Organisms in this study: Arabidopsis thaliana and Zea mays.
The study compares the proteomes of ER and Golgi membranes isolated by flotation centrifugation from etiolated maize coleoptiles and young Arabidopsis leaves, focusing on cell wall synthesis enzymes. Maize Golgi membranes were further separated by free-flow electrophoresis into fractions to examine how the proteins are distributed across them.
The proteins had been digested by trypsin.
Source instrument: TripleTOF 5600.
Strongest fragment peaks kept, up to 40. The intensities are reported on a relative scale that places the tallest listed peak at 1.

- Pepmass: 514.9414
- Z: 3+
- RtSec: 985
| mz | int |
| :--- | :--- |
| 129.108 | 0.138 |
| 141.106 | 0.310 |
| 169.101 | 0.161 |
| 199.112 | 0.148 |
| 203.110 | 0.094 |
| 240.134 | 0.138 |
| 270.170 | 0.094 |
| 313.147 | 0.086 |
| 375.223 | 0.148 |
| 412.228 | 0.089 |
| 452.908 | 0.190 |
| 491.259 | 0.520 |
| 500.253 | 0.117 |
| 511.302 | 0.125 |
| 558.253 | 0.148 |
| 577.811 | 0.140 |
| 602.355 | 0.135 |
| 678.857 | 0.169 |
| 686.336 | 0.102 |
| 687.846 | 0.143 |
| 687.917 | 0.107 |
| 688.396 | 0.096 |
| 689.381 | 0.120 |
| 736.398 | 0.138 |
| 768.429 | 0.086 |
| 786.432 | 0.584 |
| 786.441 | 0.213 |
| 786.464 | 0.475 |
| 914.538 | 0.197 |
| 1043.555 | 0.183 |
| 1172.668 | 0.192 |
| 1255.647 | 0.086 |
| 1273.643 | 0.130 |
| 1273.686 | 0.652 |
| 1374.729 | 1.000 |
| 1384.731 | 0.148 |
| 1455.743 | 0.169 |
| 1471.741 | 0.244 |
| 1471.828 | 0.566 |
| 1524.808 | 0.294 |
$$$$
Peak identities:
375.223  y3
602.355  y6
689.381  y7
786.432  y8
914.538  y9
1043.555  y10
1273.643  y12
1374.729  y13
687.846  y13²⁺
1471.741  y14
736.398  y14²⁺
491.259  y14³⁺
169.101  b2
500.253  b5
768.429  y8-H2O
577.811  y11-H2O²⁺
1255.647  y12-H2O
678.857  y13-H2O²⁺
141.106  a2
313.147  int. PSGA
686.336  int. PTTEEK
Candidates:
  APTTEEKPSGAVVEK	99%
PTMs: none; Precursor error: +5.6 ppm; Backbone bonds with an ion: 9 of 14; Precursor neutral mass: 1541.802 Da